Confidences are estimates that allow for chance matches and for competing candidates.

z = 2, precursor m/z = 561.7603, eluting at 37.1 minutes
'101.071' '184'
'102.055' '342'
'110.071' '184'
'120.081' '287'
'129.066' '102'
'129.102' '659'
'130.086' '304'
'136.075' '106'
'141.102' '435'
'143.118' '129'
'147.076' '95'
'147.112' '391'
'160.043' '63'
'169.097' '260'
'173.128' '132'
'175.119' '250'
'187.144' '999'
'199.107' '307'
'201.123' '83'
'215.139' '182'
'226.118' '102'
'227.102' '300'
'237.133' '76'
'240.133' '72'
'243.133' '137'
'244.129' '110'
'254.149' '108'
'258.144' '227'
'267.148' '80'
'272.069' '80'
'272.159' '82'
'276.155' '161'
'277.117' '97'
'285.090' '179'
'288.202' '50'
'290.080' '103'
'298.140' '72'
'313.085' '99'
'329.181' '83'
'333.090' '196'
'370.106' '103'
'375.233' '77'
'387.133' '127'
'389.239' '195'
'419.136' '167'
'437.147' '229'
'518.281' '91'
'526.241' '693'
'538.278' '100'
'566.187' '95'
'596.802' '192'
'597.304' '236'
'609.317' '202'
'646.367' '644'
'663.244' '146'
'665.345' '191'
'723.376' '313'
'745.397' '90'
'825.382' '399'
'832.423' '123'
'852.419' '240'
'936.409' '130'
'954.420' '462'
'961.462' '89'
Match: APEC[Carbamidomethyl]FEIEK (0.99)
Precursor error: -0.2 ppm
Share of listed intensity explained: 46%
Bond coverage: 8 of 8
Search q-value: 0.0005
Neutral mass: 1121.506 Da
Ion assignments: 102.06 E immonium, 120.08 F immonium, 129.10 y1-H2O, 130.09 y1-NH3, 141.10 a2, 147.11 y1, 169.10 b2, 258.14 y2-H2O, 276.16 y2, 298.14 b3, 387.13 internal PEC[Carbamidomethyl], 389.24 y3, 419.14 internal EC[Carbamidomethyl]F-H2O, 437.15 internal EC[Carbamidomethyl]F, 518.28 y4, 526.24 y8++, 566.19 internal EC[Carbamidomethyl]FE, 663.24 internal PEC[Carbamidomethyl]FE, 665.35 y5, 825.38 y6, 936.41 y7-H2O, 954.42 y7

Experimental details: For digestion, trypsin was used. Instrument: Q Exactive.